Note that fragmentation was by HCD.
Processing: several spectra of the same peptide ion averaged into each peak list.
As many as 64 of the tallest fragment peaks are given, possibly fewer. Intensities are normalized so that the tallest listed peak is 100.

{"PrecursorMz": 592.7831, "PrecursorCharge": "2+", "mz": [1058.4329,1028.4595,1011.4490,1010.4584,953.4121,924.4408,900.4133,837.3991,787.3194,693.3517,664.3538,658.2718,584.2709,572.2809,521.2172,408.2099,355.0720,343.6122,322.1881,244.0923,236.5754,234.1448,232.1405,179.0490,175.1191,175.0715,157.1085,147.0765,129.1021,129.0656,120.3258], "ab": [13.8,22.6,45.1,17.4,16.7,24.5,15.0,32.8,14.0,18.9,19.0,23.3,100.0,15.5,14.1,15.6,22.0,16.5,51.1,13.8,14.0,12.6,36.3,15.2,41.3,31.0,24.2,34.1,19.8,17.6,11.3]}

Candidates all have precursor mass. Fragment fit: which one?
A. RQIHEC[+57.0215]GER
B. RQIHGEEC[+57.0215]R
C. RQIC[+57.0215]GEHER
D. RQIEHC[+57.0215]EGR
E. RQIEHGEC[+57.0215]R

The answer is D.

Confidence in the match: 0.99
Identified fragments: y(1)-18 at 157.11 | y(1) at 175.12 | y(2) at 232.14 | y(4) at 521.22 | precursor-17(2+) at 584.27 | y(5) at 658.27 | b(5) at 664.35 | y(6) at 787.32 | y(7) at 900.41 | b(7) at 953.41 | b(8) at 1010.46 | y(8)-17 at 1011.45 | y(8) at 1028.46